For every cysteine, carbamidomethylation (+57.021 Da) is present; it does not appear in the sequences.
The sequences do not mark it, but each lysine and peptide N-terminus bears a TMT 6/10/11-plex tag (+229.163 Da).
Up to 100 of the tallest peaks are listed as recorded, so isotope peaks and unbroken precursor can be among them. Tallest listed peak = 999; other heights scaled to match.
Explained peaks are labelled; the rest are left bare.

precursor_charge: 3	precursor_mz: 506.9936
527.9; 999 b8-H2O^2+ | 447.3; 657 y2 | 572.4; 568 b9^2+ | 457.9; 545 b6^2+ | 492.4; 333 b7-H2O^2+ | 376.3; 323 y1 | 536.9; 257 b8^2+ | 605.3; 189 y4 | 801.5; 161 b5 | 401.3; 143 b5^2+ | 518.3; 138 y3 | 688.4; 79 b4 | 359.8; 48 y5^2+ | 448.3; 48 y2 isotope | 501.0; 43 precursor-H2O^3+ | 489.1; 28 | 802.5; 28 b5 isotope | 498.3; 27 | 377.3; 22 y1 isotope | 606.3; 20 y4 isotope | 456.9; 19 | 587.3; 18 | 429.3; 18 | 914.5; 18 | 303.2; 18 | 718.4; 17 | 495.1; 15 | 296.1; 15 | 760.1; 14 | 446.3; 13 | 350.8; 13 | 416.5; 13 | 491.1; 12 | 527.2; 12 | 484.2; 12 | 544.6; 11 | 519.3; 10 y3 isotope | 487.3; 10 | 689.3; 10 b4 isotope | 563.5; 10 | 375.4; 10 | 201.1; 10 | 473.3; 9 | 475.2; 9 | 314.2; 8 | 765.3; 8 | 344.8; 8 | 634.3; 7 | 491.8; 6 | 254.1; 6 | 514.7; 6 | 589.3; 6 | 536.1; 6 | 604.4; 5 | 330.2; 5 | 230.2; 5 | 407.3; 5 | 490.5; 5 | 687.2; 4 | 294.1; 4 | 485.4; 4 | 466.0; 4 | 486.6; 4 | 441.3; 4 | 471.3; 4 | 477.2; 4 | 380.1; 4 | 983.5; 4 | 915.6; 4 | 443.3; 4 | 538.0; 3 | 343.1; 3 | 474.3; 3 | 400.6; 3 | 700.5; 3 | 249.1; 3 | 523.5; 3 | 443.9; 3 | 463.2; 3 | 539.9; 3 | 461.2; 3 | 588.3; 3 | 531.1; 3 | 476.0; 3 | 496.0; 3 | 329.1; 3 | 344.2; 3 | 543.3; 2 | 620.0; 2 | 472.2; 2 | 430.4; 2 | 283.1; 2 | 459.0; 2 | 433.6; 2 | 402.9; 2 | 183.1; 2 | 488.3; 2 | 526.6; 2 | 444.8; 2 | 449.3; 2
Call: VPYVIISAAK 99%
Mods: only the fixed ones
Monoisotopic mass: 1517.9587 Da
Share of listed intensity explained: 89%
Bonds covered: 6 of 9
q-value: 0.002
Protein: DNA polymerase delta catalytic subunit (POLD1, P28340)
Residues: 922-931

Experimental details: Taxonomy: Homo sapiens. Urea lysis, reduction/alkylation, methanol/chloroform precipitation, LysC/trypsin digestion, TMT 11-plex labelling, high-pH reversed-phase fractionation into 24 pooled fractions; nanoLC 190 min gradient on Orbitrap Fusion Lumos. Sample conditions: run type: fraction series; strain: Jurkat; material: cells; health: T-cell acute lymphoblastic leukemia cell line; time: 4 hours; tmt channels: vehicle (DMSO) x3, ALV1 1 µM, ALV2 1 µM; fraction: 6. The digesting enzyme was trypsin. Acquisition: CID on Orbitrap Fusion Lumos. Fragments were measured at unit resolution, so match them within 0.5 m/z.